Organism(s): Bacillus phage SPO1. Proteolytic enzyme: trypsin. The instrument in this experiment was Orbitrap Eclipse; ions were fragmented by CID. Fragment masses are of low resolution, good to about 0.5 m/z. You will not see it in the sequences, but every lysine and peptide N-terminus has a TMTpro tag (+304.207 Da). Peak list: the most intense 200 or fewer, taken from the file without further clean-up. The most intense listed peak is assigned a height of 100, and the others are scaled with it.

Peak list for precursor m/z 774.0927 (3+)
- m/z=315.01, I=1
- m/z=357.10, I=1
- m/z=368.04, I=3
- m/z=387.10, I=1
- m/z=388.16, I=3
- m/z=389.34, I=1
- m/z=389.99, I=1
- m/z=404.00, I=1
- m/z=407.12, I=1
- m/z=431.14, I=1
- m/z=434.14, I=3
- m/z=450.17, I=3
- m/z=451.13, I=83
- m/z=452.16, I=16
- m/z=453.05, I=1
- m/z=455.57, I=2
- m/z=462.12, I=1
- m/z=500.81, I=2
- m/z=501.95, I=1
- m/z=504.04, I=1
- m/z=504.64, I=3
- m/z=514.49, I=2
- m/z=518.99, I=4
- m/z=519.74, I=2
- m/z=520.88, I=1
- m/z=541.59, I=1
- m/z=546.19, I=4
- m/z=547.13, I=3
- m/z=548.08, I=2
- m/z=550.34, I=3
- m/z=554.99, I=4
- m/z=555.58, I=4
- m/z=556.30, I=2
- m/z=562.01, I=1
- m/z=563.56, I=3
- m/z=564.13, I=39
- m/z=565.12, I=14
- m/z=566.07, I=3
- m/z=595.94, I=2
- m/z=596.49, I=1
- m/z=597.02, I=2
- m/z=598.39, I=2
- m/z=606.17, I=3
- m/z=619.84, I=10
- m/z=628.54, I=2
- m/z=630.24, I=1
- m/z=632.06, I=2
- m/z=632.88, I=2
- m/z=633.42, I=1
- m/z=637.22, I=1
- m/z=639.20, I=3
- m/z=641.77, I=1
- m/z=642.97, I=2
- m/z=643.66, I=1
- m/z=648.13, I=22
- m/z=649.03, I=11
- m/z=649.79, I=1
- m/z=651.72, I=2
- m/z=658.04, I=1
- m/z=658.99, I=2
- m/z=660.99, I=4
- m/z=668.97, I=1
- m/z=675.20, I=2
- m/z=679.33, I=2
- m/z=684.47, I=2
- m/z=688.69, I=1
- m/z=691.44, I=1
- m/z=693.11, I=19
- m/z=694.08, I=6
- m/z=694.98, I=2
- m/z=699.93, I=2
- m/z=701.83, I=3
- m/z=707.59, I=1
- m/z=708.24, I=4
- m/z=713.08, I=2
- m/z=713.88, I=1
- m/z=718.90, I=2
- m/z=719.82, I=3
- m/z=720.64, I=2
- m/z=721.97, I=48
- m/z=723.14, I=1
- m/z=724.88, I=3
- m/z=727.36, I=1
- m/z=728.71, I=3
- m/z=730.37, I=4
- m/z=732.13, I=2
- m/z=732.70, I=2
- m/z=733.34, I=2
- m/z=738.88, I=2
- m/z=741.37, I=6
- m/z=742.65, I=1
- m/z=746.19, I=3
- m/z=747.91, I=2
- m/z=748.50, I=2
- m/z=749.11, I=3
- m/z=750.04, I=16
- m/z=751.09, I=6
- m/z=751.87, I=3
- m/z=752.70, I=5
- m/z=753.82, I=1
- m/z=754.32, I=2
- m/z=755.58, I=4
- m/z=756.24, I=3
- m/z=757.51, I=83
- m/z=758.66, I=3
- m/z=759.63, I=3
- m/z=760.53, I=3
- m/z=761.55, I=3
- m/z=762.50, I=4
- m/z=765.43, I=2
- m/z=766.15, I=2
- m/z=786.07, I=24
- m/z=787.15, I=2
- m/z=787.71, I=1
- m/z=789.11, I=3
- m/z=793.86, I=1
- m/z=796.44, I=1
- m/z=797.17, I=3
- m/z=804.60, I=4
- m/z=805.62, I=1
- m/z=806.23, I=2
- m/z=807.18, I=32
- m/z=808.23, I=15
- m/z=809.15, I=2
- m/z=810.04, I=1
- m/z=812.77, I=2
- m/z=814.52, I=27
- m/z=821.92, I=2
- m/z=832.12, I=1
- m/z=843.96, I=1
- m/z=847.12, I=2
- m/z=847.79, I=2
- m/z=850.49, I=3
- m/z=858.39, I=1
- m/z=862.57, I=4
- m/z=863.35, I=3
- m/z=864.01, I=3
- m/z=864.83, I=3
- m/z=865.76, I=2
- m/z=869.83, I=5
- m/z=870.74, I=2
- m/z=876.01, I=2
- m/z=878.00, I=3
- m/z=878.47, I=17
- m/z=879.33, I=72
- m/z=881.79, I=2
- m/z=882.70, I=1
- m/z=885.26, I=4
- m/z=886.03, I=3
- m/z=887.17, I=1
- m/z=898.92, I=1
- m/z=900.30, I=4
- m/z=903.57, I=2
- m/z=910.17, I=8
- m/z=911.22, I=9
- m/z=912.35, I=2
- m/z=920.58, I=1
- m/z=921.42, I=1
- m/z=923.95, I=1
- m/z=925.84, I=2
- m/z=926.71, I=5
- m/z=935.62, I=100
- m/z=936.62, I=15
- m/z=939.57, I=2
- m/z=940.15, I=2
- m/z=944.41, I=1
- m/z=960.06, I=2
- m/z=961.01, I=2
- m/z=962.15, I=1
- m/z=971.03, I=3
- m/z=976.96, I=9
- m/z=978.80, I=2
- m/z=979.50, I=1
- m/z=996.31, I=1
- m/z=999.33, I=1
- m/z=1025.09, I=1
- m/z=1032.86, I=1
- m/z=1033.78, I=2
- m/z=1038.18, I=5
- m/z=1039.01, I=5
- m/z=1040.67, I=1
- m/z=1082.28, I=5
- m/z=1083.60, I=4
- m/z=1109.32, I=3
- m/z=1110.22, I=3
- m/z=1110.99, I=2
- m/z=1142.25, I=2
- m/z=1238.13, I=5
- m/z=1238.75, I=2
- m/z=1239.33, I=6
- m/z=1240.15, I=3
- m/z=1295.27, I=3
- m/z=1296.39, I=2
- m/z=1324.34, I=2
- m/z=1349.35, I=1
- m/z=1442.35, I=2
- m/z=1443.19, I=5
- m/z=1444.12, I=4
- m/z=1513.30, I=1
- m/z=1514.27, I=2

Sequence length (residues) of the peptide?
16 residues in total.

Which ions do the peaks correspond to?
451.13 (y1+), 452.16 (y1+ M+1), 564.13 (y2+), 565.12 (y2+ M+1), 619.84 (b8++), 648.13 (b9++), 693.11 (y3+), 694.08 (y3+ M+1), 721.97 (b10++), 750.04 (y4+), 751.09 (y4+ M+1), 757.51 (b11++), 786.07 (b12++), 797.17 (b4+), 807.18 (y5+), 808.23 (y5+ M+1), 814.52 (b13++), 879.33 (b14++), 910.17 (b5+), 935.62 (b15++), 1082.28 (y8+), 1109.32 (b7+)

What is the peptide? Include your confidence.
{"EISYIQAEGFAGGELK": "99%"}

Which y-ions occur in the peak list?
y1, y2, y3, y4, y5 and y8.

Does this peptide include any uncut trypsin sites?
Missed cleavages: none.

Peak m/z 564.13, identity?
That's y2+ at m/z 564.13, in other words the last 2 residues (LK), charge 1+.

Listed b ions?
b4, b5, b7, b8, b9, b10, b11, b12, b13, b14 and b15.